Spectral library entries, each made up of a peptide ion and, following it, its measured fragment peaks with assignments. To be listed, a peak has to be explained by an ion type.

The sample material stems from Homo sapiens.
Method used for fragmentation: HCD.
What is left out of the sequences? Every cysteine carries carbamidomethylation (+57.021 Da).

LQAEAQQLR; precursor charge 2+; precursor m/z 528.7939
[101.071,103] [immonium Q],
[102.055,37] [immonium E],
[112.088,30] [immonium R-NH3],
[158.092,99] [y1-NH3],
[175.119,395] [y1],
[214.155,103] [a2],
[224.138,27] [b2-H2O],
[225.123,206] [b2-NH3],
[242.150,398] [b2],
[271.175,43] [y2-NH3],
[288.203,73] [y2],
[313.185,83] [b3],
[328.162,44] [internal-AQQ],
[399.238,64] [y3-NH3],
[400.181,43] [internal-QAEA],
[416.260,107] [y3],
[463.244,100] [y8-H2O++],
[544.319,154] [y4],
[615.356,398] [y5],
[744.400,291] [y6],
[798.403,27] [y7-NH3],
[815.436,999] [y7],
[926.468,150] [y8-NH3]
Chance of being right: 90%

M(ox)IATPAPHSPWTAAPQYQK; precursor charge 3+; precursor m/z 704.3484
[141.102,63] [internal-PA-CO],
[147.113,42] [y1],
[169.097,49] [internal-PA],
[173.092,46] [internal-AT],
[197.128,55] [b2-CH4SO],
[226.118,101] [internal-PQ],
[233.131,999] [a2],
[235.118,291] [internal-PH],
[240.133,76] [internal-AAP],
[258.143,62] [y2-NH3],
[261.126,365] [b2],
[268.165,113] [b3-CH4SO],
[275.171,74] [y2],
[284.138,45] [internal-PW],
[322.150,98] [internal-PHS],
[332.163,382] [b3],
[369.213,60] [b4-CH4SO],
[389.180,49] [internal-PQY],
[403.208,66] [y7++],
[415.199,58] [b4-H2O],
[433.210,97] [b4],
[438.234,149] [y3],
[490.241,101] [internal-PAPHS],
[517.240,86] [internal-PQYQ],
[595.302,45] [y10++],
[663.343,615] [y5],
[698.347,49] [b7],
[707.346,51] [y12++],
[734.381,152] [y6],
[746.869,81] [y13-H2O++],
[755.874,291] [y13++],
[805.414,117] [y7],
[830.912,64] [y15-H2O++],
[831.410,82] [y15-NH3++],
[839.919,302] [y15++],
[890.444,140] [y16++],
[906.464,177] [y8],
[916.957,156] [y17-H2O++],
[925.959,126] [y17++],
[1092.540,44] [y9],
[1189.595,387] [y10],
[1276.627,169] [y11],
[1510.726,46] [y13]
Chance of being right: 99%